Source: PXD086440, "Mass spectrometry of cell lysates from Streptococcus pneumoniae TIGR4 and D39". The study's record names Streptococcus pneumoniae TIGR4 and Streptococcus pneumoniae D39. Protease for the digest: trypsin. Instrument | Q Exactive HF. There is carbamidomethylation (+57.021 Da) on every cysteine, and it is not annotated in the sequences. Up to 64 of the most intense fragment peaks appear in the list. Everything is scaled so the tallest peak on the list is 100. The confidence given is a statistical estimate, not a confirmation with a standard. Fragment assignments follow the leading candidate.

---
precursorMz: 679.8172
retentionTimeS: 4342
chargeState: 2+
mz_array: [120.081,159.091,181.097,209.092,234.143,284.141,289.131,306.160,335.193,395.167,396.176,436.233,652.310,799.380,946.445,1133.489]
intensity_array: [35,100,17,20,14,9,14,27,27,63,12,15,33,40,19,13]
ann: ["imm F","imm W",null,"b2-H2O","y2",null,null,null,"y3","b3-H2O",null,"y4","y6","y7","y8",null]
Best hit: EPWFFSETTSK 99%
Formula: C64H87N13O20 | Theoretical neutral mass: 1357.6190 Da | Error: +0.6 ppm | Intensity explained: 80% | Protein: Glycosyl hydrolase, family protein 31 (SPD_0285, A0A0H2ZNX8) | Taxon: Streptococcus pneumoniae | Observed mass: 1357.620 Da | Residues whose order the peaks leave open: E1-W3, S6-E7, S10-K11